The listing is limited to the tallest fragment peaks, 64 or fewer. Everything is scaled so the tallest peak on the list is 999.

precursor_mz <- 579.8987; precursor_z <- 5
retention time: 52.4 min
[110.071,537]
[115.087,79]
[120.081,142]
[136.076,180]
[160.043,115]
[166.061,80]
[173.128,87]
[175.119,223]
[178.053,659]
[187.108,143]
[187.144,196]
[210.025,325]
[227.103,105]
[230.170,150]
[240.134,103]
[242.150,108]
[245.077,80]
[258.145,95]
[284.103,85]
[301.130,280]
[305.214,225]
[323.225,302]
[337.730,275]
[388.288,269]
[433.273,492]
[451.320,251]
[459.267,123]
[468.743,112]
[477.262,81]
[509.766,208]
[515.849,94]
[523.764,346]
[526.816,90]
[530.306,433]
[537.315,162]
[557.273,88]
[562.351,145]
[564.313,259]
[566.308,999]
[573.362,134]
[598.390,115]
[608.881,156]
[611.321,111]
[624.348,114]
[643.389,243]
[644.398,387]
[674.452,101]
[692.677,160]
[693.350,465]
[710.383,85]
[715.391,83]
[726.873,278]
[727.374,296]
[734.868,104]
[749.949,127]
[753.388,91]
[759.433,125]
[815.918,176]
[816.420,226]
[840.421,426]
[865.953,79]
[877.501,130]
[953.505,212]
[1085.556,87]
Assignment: [+304.2071]-QMEK[+304.2071]DETVSDC[+57.0215]SPHIANIGR (0.90)
PTMs: a TMTpro tag on the N-terminus, a TMTpro tag on K4 and carbamidomethylation on C11
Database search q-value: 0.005
Observed mass: 2894.457 Da
Stretches of unproven order: K4-S12, P13-H14, N17-G19
Peak labels:
[110.071,537] "imm H"
[115.087,79] "unassigned"
[120.081,142] "unassigned"
[136.076,180] "unassigned"
[160.043,115] "unassigned"
[166.061,80] "unassigned"
[173.128,87] "unassigned"
[175.119,223] "y1"
[178.053,659] "unassigned"
[187.108,143] "unassigned"
[187.144,196] "unassigned"
[210.025,325] "unassigned"
[227.103,105] "unassigned"
[230.170,150] "unassigned"
[240.134,103] "unassigned"
[242.150,108] "unassigned"
[245.077,80] "unassigned"
[258.145,95] "unassigned"
[284.103,85] "unassigned"
[301.130,280] "unassigned"
[305.214,225] "whole tag"
[323.225,302] "unassigned"
[337.730,275] "unassigned"
[388.288,269] "unassigned"
[433.273,492] "b1"
[451.320,251] "unassigned"
[459.267,123] "y4"
[468.743,112] "unassigned"
[477.262,81] "unassigned"
[509.766,208] "unassigned"
[515.849,94] "unassigned"
[523.764,346] "unassigned"
[526.816,90] "unassigned"
[530.306,433] "y5"
[537.315,162] "unassigned"
[557.273,88] "unassigned"
[562.351,145] "unassigned"
[564.313,259] "b2"
[566.308,999] "unassigned"
[573.362,134] "unassigned"
[598.390,115] "unassigned"
[608.881,156] "unassigned"
[611.321,111] "unassigned"
[624.348,114] "unassigned"
[643.389,243] "y6"
[644.398,387] "unassigned"
[674.452,101] "unassigned"
[692.677,160] "unassigned"
[693.350,465] "b3"
[710.383,85] "unassigned"
[715.391,83] "unassigned"
[726.873,278] "unassigned"
[727.374,296] "b7-NH3^2"
[734.868,104] "unassigned"
[749.949,127] "unassigned"
[753.388,91] "unassigned"
[759.433,125] "unassigned"
[815.918,176] "unassigned"
[816.420,226] "unassigned"
[840.421,426] "unassigned"
[865.953,79] "unassigned"
[877.501,130] "y8"
[953.505,212] "unassigned"
[1085.556,87] "unassigned"

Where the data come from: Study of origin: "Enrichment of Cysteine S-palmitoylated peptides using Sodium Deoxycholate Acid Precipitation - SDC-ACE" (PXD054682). The study covers Acyrthosiphon pisum and Mus musculus. Sample details: material: tissue membrane protein fraction (pooled TMT mix of six tissues); tmt channels: kidney, heart, brain, liver, brown adipose tissue, white adipose tissue (2 replicates each), tissue mixture; extract: SDC-ACE enriched de-palmitoylated peptides; method: TMTpro labelling, high pH RP fractionation, Orbitrap Exploris 480, HCD; fraction: high pH fraction 04. Proteolysis was carried out with trypsin. Fragmentation technique: HCD.